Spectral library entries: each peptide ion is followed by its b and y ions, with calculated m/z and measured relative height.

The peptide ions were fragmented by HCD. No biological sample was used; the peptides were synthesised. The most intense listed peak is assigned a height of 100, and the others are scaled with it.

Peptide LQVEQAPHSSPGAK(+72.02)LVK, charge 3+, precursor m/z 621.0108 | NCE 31
Mz=147.113 I=28 annotation=y1
Mz=242.150 I=100 annotation=b2
Mz=246.181 I=14 annotation=y2
Mz=341.218 I=8 annotation=b3
Mz=359.265 I=9 annotation=y3
Mz=392.750 I=4 annotation=y7^2
Mz=436.266 I=1 annotation=y8^2
Mz=470.261 I=1 annotation=b4
Mz=548.311 I=19 annotation=y10^2
Mz=559.381 I=2 annotation=y4
Mz=596.838 I=41 annotation=y11^2
Mz=598.320 I=1 annotation=b5
Mz=630.419 I=1 annotation=y5
Mz=632.356 I=17 annotation=y12^2
Mz=651.826 I=1 annotation=b13^2
Mz=669.357 I=1 annotation=b6
Mz=687.440 I=2 annotation=y6
Mz=696.386 I=12 annotation=y13^2
Mz=760.907 I=16 annotation=y14^2
Mz=784.493 I=21 annotation=y7
Mz=810.441 I=91 annotation=y15^2
Mz=857.960 I=2 annotation=b16^2
Mz=871.525 I=12 annotation=y8
Mz=874.471 I=3 annotation=y16^2
Mz=958.557 I=23 annotation=y9
Mz=1077.532 I=1 annotation=b10
Mz=1095.616 I=6 annotation=y10
Mz=1192.668 I=31 annotation=y11
Mz=1302.644 I=1 annotation=b13
Mz=1391.764 I=1 annotation=y13
Mz=1502.760 I=1 annotation=b14

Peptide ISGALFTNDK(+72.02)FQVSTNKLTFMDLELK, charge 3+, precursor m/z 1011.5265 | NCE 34
Mz=147.113 I=100 annotation=y1
Mz=201.123 I=42 annotation=b2
Mz=258.145 I=56 annotation=b3
Mz=260.197 I=87 annotation=y2
Mz=329.182 I=93 annotation=b4
Mz=442.266 I=34 annotation=b5
Mz=448.233 I=25 annotation=y7^2
Mz=804.425 I=28 annotation=b8
Mz=895.459 I=27 annotation=y7
Mz=1019.036 I=35 annotation=b18^2
Mz=1322.670 I=56 annotation=b23^2
Mz=1493.763 I=42 annotation=b13

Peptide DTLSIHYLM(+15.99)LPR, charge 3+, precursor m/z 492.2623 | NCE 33
Mz=136.589 I=1 annotation=y2^2
Mz=175.119 I=10 annotation=y1
Mz=217.082 I=32 annotation=b2
Mz=272.172 I=20 annotation=y2
Mz=385.256 I=13 annotation=y3
Mz=473.252 I=100 annotation=y7^2
Mz=529.794 I=8 annotation=y8^2
Mz=532.291 I=17 annotation=y4
Mz=573.310 I=28 annotation=y9^2
Mz=629.852 I=29 annotation=y10^2
Mz=645.375 I=39 annotation=y5
Mz=808.439 I=73 annotation=y6
Mz=945.497 I=26 annotation=y7
Mz=1058.582 I=2 annotation=y8
Mz=1145.614 I=2 annotation=y9

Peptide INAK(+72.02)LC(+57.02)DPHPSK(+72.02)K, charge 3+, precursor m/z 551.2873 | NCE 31
Mz=147.113 I=35 annotation=y1
Mz=228.134 I=29 annotation=b2
Mz=266.160 I=2 annotation=y4^2
Mz=299.171 I=13 annotation=b3
Mz=334.690 I=3 annotation=y5^2
Mz=347.229 I=19 annotation=y2
Mz=383.216 I=37 annotation=y6^2
Mz=434.261 I=8 annotation=y3
Mz=440.730 I=1 annotation=y7^2
Mz=531.314 I=100 annotation=y4
Mz=612.372 I=5 annotation=b5
Mz=668.373 I=24 annotation=y5
Mz=765.425 I=38 annotation=y6
Mz=880.452 I=8 annotation=y7

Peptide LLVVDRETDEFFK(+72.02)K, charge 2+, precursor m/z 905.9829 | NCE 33
Mz=147.113 I=46 annotation=y1
Mz=227.175 I=36 annotation=b2
Mz=326.244 I=14 annotation=b3
Mz=347.229 I=100 annotation=y2
Mz=494.297 I=28 annotation=y3
Mz=641.366 I=13 annotation=y4
Mz=743.365 I=15 annotation=y11^2
Mz=770.408 I=15 annotation=y5
Mz=792.899 I=12 annotation=y12^2
Mz=885.435 I=8 annotation=y6
Mz=926.531 I=6 annotation=b8
Mz=986.483 I=7 annotation=y7
Mz=1041.557 I=62 annotation=b9
Mz=1115.526 I=6 annotation=y8
Mz=1170.600 I=63 annotation=b10
Mz=1317.668 I=65 annotation=b11
Mz=1386.654 I=9 annotation=y10
Mz=1464.737 I=73 annotation=b12
Mz=1485.722 I=15 annotation=y11
Mz=1584.790 I=10 annotation=y12
Mz=1664.853 I=18 annotation=b13

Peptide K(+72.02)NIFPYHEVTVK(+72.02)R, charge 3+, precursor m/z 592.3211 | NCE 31
Mz=175.119 I=46 annotation=y1
Mz=315.166 I=76 annotation=b2
Mz=375.235 I=6 annotation=y2
Mz=428.250 I=43 annotation=b3
Mz=470.764 I=71 annotation=y7^2
Mz=474.303 I=5 annotation=y3
Mz=486.751 I=2 annotation=b7^2
Mz=551.272 I=7 annotation=b8^2
Mz=552.296 I=16 annotation=y8^2
Mz=575.351 I=42 annotation=y4
Mz=600.822 I=100 annotation=y9^2
Mz=672.372 I=12 annotation=b5
Mz=674.356 I=63 annotation=y10^2
Mz=674.420 I=49 annotation=y5
Mz=730.898 I=11 annotation=y11^2
Mz=787.920 I=23 annotation=y12^2
Mz=803.462 I=55 annotation=y6
Mz=835.435 I=6 annotation=b6
Mz=940.521 I=22 annotation=y7
Mz=1103.584 I=7 annotation=y8
Mz=1200.637 I=26 annotation=y9